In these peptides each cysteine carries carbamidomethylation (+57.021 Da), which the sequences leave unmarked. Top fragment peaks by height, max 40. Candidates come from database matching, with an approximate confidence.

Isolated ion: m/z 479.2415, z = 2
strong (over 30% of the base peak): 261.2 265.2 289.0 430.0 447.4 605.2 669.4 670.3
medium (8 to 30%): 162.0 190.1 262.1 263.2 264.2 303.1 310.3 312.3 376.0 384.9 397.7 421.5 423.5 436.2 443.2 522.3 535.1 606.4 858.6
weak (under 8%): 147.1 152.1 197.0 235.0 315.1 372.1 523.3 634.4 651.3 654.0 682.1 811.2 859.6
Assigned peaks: none made
Sequences that fit: unidentified
Precursor neutral mass: 956.468 Da

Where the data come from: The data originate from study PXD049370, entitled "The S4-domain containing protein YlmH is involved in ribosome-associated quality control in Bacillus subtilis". Sample organism: Bacillus subtilis subsp. subtilis str. 168. The sample: strain: 168; material: cells; medium: LB; extract: anti-FLAG affinity pull-down, in-gel tryptic digest. Cleavage enzyme: trypsin. Instrument used: Q Exactive Plus. Fragment masses are of low resolution, good to about 0.5 m/z.